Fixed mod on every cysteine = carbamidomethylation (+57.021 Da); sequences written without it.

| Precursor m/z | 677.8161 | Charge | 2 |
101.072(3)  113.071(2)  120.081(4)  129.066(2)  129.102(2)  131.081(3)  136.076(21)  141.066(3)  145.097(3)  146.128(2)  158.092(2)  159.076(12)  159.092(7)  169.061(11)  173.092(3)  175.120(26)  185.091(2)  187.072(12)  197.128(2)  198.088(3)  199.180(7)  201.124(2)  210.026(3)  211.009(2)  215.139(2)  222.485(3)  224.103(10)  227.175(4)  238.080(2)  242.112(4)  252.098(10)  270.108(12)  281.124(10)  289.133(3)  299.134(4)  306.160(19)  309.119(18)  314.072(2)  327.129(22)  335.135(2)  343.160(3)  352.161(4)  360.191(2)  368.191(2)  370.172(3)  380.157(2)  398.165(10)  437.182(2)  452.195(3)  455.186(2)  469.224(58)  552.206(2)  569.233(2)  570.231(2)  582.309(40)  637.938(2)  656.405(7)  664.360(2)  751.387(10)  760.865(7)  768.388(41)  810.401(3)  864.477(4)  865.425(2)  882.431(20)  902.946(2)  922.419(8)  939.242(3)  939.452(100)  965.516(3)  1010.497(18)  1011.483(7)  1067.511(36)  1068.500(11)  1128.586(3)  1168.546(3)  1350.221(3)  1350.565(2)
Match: EGTGAGNWIYMR
P(correct): 0.99
Alternatives: nothing close
PTMs: none | Molecular formula: C59H87N17O18S | Precursor mass error: +3.0 ppm | Share of listed intensity explained: 70% | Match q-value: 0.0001 | Precursor neutral mass: 1353.618 Da | Residues whose order the peaks leave open: E1-G2
Ions assigned: 101.072: int(GA-CO), 129.066: int(GA), 136.076: imm(Y), 158.092: y(1)-NH3, 159.076: a(2), 159.092: imm(W), 169.061: b(2)-H2O, 175.120: y(1), 187.072: b(2), 270.108: b(3)-H2O, 289.133: y(2)-NH3, 306.160: y(2), 327.129: b(4)-H2O, 398.165: b(5)-H2O, 452.195: y(3)-NH3, 455.186: b(6)-H2O, 469.224: y(3), 569.233: b(7)-H2O, 582.309: y(4), 768.388: y(5), 882.431: y(6), 922.419: y(7)-NH3, 939.452: y(7), 1010.497: y(8), 1067.511: y(9)

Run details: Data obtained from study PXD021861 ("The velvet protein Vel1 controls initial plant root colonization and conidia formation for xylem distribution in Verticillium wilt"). Biological source: Verticillium dahliae JR2. Digestion enzyme: trypsin. Acquired on Q Exactive HF. Fragment m/z values are singly charged equivalents where a charge could be assigned, and as recorded otherwise.